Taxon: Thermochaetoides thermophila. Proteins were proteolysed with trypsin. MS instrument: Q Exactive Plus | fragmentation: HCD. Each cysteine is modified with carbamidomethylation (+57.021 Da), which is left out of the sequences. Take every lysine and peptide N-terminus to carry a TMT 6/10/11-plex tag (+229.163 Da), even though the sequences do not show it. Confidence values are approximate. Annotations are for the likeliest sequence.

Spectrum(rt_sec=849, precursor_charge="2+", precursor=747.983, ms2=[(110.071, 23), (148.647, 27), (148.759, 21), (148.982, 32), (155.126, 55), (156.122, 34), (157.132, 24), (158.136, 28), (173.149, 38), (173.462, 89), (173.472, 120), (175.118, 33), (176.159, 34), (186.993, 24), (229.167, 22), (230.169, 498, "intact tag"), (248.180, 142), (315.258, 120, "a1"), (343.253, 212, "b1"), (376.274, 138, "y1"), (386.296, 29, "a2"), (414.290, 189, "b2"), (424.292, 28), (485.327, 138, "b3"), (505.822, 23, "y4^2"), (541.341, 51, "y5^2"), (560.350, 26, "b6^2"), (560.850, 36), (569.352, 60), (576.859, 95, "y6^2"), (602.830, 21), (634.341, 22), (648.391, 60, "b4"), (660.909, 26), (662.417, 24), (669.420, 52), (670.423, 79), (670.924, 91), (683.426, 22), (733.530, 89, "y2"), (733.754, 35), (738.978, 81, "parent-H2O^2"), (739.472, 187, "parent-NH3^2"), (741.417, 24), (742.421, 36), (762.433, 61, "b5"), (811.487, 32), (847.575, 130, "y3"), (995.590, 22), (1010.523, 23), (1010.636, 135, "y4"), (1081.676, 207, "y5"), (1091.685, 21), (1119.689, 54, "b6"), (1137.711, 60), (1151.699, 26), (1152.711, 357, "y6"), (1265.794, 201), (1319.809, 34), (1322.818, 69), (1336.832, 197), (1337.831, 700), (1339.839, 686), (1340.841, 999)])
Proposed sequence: LAAYNKK [almost certain]
Modified residues: only the fixed ones; Formula: C61[13C]12H122N13[15N]3O16; Explained intensity: 40%; Cleavages seen: 6 of 6; Order taken from the database: none